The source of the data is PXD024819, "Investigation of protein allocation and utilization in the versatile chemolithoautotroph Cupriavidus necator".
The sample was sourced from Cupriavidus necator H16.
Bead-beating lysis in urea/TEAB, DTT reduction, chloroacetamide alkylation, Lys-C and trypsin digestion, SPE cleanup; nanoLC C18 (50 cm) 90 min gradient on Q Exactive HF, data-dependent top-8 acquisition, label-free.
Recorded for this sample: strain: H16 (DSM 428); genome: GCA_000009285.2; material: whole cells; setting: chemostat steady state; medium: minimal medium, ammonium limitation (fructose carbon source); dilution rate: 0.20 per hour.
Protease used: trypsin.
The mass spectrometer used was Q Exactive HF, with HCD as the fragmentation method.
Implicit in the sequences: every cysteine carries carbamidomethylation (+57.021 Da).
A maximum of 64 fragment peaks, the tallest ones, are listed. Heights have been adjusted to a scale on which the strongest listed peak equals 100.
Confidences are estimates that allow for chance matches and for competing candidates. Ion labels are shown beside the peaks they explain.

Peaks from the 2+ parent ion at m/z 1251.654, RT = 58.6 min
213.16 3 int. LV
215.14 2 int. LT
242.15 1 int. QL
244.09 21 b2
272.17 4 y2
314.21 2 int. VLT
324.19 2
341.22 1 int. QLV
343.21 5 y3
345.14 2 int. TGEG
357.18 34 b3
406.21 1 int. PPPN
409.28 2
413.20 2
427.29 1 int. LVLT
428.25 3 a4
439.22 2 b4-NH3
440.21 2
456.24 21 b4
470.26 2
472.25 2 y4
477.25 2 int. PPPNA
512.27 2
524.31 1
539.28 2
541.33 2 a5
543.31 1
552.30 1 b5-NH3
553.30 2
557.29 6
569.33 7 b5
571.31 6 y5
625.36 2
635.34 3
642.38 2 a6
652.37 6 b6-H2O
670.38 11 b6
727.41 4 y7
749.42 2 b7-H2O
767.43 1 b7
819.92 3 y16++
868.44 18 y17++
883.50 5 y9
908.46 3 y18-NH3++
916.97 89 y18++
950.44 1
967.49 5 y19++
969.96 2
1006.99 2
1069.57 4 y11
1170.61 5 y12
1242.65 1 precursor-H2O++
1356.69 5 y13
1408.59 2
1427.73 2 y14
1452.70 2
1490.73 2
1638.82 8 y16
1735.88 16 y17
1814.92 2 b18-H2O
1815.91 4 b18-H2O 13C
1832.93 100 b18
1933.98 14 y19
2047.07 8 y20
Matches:
1. DQLVLTPPPNAWTGEGVGVVEAPR (prob. 99%)
Elemental formula: C112H176N30O35
Calculated monoisotopic mass: 2501.2914 Da
Matched intensity: 92%
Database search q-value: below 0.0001
Species: Cupriavidus necator
Precursor neutral mass: 2501.293 Da
Residues the ladder does not order: D1-Q2, P9-N10, G14-E15, G16-V17, P23-R24